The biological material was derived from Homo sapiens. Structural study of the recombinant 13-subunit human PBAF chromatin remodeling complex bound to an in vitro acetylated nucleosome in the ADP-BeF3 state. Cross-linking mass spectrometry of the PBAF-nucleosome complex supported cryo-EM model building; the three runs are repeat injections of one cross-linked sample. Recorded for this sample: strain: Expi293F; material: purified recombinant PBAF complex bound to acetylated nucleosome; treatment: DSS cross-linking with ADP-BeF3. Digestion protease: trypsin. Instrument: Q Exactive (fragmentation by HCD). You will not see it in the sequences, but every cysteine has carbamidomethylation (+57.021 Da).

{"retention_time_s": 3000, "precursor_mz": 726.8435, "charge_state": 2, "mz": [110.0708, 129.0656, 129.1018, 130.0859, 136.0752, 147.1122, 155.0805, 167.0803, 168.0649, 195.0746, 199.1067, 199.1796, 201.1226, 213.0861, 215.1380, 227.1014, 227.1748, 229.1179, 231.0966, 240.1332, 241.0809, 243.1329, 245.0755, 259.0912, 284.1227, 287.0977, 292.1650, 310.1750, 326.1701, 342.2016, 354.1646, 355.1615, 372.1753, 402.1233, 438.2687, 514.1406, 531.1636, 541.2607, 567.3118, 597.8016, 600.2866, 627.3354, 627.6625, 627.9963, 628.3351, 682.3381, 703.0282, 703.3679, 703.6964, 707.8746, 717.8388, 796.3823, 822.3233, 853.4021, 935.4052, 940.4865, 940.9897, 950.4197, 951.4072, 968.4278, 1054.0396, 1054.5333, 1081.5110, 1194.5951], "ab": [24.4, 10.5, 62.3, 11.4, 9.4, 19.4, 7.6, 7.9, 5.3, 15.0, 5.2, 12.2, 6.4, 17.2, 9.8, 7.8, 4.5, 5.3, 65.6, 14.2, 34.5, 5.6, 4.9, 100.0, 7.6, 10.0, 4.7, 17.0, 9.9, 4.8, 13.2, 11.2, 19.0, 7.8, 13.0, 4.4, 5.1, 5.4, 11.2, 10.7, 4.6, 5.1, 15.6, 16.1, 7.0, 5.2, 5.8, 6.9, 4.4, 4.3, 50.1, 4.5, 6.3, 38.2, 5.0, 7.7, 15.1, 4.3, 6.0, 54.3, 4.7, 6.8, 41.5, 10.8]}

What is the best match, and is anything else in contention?
* EEILDGNDEKYK (almost certain, 99%)

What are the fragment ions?
129.1018,y1-H2O
130.0859,y1-NH3
136.0752,imm. Y
147.1122,y1
199.1796,int(IL-CO)
201.1226,int(LD-CO)
215.1380,int(EI-CO)
227.1748,int(IL)
229.1179,int(LD)
231.0966,a2
241.0809,b2-H2O
243.1329,int(EI)
245.0755,int(DE)
259.0912,b2
287.0977,int(DGN)
292.1650,y2-H2O
310.1750,y2
342.2016,int(ILD)
354.1646,b3-H2O
372.1753,b3
402.1233,int(DGND)
438.2687,y3
541.2607,y9++
567.3118,y4
597.8016,y10++
600.2866,b5
682.3381,y5
717.8388,parent-H2O++
796.3823,y6
853.4021,y7
950.4197,y8-H2O
951.4072,y8-NH3
968.4278,y8
1081.5110,y9
1194.5951,y10

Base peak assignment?
That peak, m/z 259.0912, is b2: the first 2 residues (EE), charge 1+.

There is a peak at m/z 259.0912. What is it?
Identity of m/z 259.0912: b2 - the first 2 residues (EE), charge 1+.

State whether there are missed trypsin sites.
1 in total, after K10.

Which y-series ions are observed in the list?
y1, y2, y3, y4, y5, y6, y7, y8, y9 and y10.